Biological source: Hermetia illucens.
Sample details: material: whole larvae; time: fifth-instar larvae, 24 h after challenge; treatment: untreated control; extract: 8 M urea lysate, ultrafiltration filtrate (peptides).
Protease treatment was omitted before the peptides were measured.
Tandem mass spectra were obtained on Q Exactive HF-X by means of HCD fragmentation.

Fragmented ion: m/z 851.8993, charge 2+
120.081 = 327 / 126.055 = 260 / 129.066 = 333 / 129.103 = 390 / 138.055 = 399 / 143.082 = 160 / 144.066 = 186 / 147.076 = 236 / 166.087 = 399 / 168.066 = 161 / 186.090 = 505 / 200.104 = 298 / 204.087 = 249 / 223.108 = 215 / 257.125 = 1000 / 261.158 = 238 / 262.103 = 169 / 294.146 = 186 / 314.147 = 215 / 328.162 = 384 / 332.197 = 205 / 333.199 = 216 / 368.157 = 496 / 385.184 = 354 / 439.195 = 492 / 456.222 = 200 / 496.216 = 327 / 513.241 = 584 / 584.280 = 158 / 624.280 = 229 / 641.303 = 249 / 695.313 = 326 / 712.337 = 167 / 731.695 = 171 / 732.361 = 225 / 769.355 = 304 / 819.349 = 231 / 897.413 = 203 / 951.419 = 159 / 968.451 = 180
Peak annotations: 166.087 = y1 +F; 223.108 = y2 +G; 294.146 = y3 +A; 200.104 = b2 +QA; 257.125 = b3 +G; 385.184 = b4 +Q; 456.222 = b5 +A; 513.241 = b6 +G; 641.303 = b7 +Q; 712.337 = b8 +A; 769.355 = b9 +G; 897.413 = b10 +Q; 968.451 = b11 +A; 368.157 = b4-NH3; 439.195 = b5-NH3; 496.216 = b6-NH3; 624.280 = b7-NH3; 695.313 = b8-NH3; 951.419 = b11-NH3; 129.066 = int AG; 314.147 = int GQAG; 328.162 = int AGQA; 120.081 = Imm-F
Matches:
1) QAGQAGQAGQAGQAGQAGF 0.99
Modified residues: none | Chemical formula: C69H107N25O26 | Theoretical neutral mass: 1701.7819 Da | Precursor error: +1.3 ppm | Share of listed intensity explained: 65% | Cleavages seen: 13 of 18 | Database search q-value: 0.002 | Source protein: Uncharacterized protein (HERILL_LOCUS3987, A0A7R8YPZ6) | Species: Hermetia illucens | Precursor neutral mass: 1701.784 Da | Stretches of unproven order: Q1-A2, G12-Q16